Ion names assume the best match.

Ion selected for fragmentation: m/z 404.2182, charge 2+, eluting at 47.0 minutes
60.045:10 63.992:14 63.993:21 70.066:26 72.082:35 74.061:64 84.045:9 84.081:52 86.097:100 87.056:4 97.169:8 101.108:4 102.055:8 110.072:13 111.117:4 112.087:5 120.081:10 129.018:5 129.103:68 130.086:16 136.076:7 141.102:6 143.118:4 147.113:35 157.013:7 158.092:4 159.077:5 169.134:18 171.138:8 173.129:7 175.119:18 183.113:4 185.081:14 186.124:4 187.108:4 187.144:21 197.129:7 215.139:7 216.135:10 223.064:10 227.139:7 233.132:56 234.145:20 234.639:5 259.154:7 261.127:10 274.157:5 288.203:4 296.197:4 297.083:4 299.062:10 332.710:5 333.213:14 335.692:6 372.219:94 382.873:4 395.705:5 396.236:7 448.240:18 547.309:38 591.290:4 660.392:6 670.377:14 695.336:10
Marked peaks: 86.097 [L/I immonium], 372.219 [precursor-CH4SO²⁺], 129.103 [y1-H2O], 233.132 [a2], 84.081 [K-NH3 immonium], 547.309 [y5], 147.113 [y1], 72.082 [V immonium], 234.145 [y2], 448.240 [y4], 130.086 [y1-NH3], 333.213 [y3], 60.045 [S immonium], 261.127 [b2], 216.135 [y2-H2O], 197.129 [b2-CH4SO], 660.392 [y6], 274.157 [y5²⁺], 395.705 [precursor-NH3²⁺], 101.108 [K immonium], 296.197 [b3-CH4SO]
Peptide matches:
  M[Oxidation]IVDVSK, 0.99
Calculated mass: 806.4208 Da
Bonds covered: 6 of 6
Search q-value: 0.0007
Protein's organism: Drosophila melanogaster
Observed mass: 806.422 Da
Order not shown by the fragments: none

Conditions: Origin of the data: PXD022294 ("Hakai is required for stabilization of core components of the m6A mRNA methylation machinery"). Taxon: Drosophila melanogaster. The sample: strain: S2R+; material: cells; genotype: control knockdown (lacZ dsRNA). Proteins were cut into peptides with trypsin. The instrument in this experiment was Q Exactive Plus; ions were fragmented by HCD.